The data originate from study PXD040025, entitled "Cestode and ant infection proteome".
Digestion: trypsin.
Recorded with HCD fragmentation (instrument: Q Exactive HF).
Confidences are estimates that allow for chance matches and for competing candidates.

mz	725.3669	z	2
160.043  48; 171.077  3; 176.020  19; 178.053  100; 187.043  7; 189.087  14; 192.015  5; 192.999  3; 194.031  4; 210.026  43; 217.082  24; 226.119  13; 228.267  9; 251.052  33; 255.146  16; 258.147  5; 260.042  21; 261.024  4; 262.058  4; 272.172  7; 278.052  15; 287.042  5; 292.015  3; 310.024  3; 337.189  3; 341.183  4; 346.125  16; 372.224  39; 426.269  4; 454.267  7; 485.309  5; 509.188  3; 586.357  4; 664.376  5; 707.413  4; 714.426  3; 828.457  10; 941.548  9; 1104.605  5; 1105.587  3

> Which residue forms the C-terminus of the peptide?
K (lysine).

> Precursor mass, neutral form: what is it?
1448.719 Da, the result of (m/z minus 1.00728) times 2.

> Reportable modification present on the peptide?
No modification to report.

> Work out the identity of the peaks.
189.087 (a2), 217.082 (b2), 258.147 (y2-NH3), 346.125 (b3), 372.224 (y3), 485.309 (y4), 509.188 (b4), 586.357 (y5), 828.457 (y7), 941.548 (y8), 1104.605 (y9)

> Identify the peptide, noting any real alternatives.
SEEYLNQTLPQK
Confidence: 99%

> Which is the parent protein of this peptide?
LOW QUALITY PROTEIN: fatty acid synthase-like (LOC112455547, A0A6J1PTY2, Temnothorax curvispinosus), residues 544 to 555; number of other genes with the same peptide: 1.